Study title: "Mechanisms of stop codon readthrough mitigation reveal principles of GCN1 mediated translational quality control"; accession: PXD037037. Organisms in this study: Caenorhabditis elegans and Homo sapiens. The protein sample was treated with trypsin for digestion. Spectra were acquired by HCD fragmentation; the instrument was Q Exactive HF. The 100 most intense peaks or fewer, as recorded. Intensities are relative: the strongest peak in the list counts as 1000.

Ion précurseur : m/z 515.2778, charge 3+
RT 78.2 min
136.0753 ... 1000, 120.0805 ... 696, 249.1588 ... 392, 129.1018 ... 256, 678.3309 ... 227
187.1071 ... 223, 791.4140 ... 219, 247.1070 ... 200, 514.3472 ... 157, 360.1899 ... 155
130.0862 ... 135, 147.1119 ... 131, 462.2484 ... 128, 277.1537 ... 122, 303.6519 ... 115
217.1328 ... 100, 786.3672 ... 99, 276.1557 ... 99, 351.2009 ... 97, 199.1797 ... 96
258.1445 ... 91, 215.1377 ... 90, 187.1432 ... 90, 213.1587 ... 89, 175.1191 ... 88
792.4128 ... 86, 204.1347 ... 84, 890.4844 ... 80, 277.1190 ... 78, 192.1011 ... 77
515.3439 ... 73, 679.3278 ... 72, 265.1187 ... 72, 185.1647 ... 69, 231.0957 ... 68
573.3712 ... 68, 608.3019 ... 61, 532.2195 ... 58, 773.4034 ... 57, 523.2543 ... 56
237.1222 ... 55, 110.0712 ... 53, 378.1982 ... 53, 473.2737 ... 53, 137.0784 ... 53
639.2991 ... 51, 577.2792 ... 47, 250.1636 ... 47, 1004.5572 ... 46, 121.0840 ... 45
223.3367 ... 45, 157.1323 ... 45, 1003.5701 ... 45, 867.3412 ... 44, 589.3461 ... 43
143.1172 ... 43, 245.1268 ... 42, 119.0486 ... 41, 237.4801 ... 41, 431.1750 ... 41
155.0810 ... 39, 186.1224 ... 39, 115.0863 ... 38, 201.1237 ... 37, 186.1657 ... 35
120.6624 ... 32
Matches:
  YLYTLVITDK(+58.01)EK: 75%
Peak assignments:
- 147.11: y1
- 276.16: y2
- 462.25: y3
- 577.28: y4
- 678.33: y5
- 791.41: y6
- 890.48: y7
- 1003.57: y8
- 277.15: b2
- 129.10: y1-H2O
- 130.09: y1-NH3
- 258.14: y2-H2O
- 773.40: y6-H2O
- 523.25: b4-H2O
- 249.16: a2
- 185.16: internal LV-CO
- 187.14: internal TL-CO
- 213.16: internal LV
- 215.14: internal TL
- 237.12: internal YT-CO
- 247.11: internal YT-H2O
- 265.12: internal YT
- 431.18: internal DK(+58.01)E
- 136.08: immonium Y
- 137.08: immonium Y iso1
- 250.16: a2 iso1
- 792.41: y6 iso1